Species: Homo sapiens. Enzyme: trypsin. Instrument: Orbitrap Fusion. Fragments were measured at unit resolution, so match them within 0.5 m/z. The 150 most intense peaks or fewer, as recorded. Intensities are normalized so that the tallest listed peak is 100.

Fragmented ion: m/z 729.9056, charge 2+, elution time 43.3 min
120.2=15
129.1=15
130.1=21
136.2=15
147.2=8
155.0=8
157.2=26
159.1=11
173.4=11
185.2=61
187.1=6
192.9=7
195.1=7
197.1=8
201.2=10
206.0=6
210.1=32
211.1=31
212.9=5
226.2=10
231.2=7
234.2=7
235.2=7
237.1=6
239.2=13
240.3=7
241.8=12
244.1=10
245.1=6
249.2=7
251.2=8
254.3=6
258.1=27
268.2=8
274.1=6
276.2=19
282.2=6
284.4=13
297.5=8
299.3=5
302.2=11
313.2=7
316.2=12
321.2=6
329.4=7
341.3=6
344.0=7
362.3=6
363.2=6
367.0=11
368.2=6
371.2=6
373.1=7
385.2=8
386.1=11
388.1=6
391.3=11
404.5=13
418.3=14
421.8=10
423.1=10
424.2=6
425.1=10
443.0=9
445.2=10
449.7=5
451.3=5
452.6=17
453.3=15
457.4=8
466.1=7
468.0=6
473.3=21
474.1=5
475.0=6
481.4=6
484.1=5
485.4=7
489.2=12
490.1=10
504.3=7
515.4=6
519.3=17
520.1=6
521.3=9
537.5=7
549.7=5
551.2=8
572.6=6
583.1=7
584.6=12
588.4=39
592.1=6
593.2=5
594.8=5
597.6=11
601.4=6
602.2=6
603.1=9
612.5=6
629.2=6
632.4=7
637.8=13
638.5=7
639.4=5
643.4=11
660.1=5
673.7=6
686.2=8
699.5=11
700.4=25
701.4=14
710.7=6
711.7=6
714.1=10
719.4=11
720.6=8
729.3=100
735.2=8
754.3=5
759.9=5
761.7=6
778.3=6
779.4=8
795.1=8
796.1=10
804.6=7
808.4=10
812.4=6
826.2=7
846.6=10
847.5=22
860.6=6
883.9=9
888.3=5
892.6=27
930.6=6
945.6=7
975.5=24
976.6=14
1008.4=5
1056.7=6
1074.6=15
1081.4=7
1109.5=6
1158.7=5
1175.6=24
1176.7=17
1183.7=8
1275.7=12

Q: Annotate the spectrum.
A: 147.2: y1+ +K; 276.2: y2+ +E; 519.3: y4+ +KD; 632.4: y5+ +L; 975.5: y8+ +DEV; 1074.6: y9+ +V; 1175.6: y10+ +T; 588.4: y10++; 185.2: b2+ +AL; 385.2: b4+ +VT; 1183.7: b11+; 129.1: y1-H2O+; 130.1: y1-NH3+; 373.1: y3-H2O+; 157.2: a2+; 976.6: y8+ iso1; 1176.7: y10+ iso1

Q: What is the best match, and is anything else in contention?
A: ALVTVDEVLKDEK [very strong, 99%]

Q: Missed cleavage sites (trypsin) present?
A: 1 left uncut: after K10.